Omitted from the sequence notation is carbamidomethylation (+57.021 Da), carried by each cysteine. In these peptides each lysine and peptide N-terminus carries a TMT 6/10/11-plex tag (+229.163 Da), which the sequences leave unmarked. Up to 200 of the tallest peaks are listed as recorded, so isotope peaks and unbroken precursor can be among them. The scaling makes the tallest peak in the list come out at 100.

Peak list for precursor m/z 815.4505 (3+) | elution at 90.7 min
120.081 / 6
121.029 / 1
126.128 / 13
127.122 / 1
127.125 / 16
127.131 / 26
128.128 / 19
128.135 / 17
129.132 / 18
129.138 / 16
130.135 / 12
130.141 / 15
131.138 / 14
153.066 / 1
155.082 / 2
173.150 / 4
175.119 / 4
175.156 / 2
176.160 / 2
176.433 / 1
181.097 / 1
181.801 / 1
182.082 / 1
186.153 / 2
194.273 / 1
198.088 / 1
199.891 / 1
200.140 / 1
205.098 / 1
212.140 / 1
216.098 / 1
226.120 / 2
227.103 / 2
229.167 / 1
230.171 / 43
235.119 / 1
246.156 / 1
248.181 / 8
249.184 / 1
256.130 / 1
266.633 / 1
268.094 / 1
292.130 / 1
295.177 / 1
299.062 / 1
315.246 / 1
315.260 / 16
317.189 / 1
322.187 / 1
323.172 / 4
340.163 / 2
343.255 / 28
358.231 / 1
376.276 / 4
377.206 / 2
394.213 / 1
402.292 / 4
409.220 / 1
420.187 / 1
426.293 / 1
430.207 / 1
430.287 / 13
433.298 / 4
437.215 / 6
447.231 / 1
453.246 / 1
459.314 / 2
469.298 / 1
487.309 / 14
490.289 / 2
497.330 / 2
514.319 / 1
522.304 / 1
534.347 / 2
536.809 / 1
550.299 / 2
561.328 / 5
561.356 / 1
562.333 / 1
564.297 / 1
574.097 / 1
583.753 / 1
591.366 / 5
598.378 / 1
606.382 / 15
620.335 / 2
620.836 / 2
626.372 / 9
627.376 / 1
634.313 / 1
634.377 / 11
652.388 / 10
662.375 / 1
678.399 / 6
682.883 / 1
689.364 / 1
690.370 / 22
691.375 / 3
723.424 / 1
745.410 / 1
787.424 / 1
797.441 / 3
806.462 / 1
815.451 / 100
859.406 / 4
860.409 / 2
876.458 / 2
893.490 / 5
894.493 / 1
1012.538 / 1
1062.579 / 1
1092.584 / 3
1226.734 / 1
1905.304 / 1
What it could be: {"M[Oxidation]LAEPPQNLIAQSQSGTGK": "near certain, 99%"}
PTMs: oxidation on M1; Calculated mass: 2443.3147 Da; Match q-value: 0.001; Measured neutral mass: 2443.330 Da; Order not fixed by the main ion series: P6-Q7, N8-I10, A11-Q12
What each peak is: 126.128 reporter ion, 127.122 reporter ion, 127.125 reporter ion, 127.131 reporter ion, 128.128 reporter ion, 128.135 reporter ion, 129.132 reporter ion, 129.138 reporter ion, 130.135 reporter ion, 130.141 reporter ion, 131.138 reporter ion, 230.171 cleaved tag, 376.276 y1, 377.206 b1, 426.293 b2-CH4SO, 433.298 y2, 490.289 b2, 497.330 b3-CH4SO, 534.347 y3, 561.328 b3, 562.333 b3 M+1, 591.366 y4, 626.372 b4-CH4SO, 627.376 b4-CH4SO M+1, 662.375 a4, 678.399 y5, 690.370 b4, 691.375 b4 M+1, 723.424 b5-CH4SO, 787.424 b5, 806.462 y6, 815.451 parent^3, 876.458 y7-NH3, 893.490 y7, 894.493 y7 M+1, 1012.538 b7, 1062.579 b8-CH4SO, 1092.584 y9

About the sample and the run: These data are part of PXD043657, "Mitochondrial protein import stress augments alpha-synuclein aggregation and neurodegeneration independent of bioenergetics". Origin (species): Mus musculus. Sample conditions: material: spinal cord, Triton X-100 insoluble fraction; extract: 0.5% Triton X-100 insoluble fraction. Proteins were digested with trypsin. The experiment used Orbitrap Fusion Lumos as its mass spectrometer.